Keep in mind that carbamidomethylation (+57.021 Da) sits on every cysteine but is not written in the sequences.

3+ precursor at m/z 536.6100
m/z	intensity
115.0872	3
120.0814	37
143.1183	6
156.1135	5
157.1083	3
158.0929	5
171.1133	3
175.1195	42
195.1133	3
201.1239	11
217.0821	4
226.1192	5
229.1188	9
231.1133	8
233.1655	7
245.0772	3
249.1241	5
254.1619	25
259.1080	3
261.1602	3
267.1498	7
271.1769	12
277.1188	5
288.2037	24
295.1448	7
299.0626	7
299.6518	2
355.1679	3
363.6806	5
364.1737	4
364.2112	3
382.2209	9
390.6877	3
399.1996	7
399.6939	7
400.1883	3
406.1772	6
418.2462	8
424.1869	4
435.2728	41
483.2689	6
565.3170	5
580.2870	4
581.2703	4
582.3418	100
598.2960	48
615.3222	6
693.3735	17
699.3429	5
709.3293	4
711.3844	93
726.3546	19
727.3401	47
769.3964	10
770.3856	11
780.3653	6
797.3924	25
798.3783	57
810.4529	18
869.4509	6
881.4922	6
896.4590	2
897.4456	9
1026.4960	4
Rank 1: RPQTDQ(deam)AVEFFIR, 98%
Mods: deamidation on Q6
Calculated monoisotopic mass: 1606.8104 Da
Error: -1.4 ppm
Bonds covered: 11 of 12
Precursor neutral mass: 1606.808 Da
Order not shown by the fragments: R1-P2
Peaks accounted for: 120.0814 is immonium F, 143.1183 is internal-AV-CO, 157.1083 is y1-H2O, 158.0929 is y1-NH3, 171.1133 is internal-AV, 175.1195 is y1, 201.1239 is internal-VE-CO, 217.0821 is internal-TD, 226.1192 is internal-PQ, 229.1188 is internal-VE, 233.1655 is internal-FI-CO, 245.0772 is internal-DQ(deam), 249.1241 is internal-EF-CO, 254.1619 is b2, 259.1080 is internal-EF-H2O, 261.1602 is internal-FI, 267.1498 is internal-FF-CO, 271.1769 is y2-NH3, 277.1188 is internal-EF, 288.2037 is y2, 295.1448 is internal-FF, 299.6518 is b5(2+), 355.1679 is b6-H2O(2+), 364.1737 is b6(2+), 364.2112 is b3-H2O, 382.2209 is b3, 390.6877 is b7-H2O(2+), 399.6939 is b7(2+), 406.1772 is internal-EFF-H2O, 418.2462 is y3-NH3, 424.1869 is internal-EFF, 435.2728 is y3, 483.2689 is b4, 565.3170 is y4-NH3, 580.2870 is b5-H2O, 581.2703 is b5-NH3, 582.3418 is y4, 598.2960 is b5, 693.3735 is y5-H2O, 699.3429 is a6, 709.3293 is b6-H2O, 711.3844 is y5, 727.3401 is b6, 770.3856 is a7, 780.3653 is b7-H2O, 798.3783 is b7, 810.4529 is y6, 869.4509 is a8, 881.4922 is y7, 897.4456 is b8, 1026.4960 is b9

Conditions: This one is from Homo sapiens. Enzyme used for proteolysis: trypsin. Fragment ions were generated by HCD.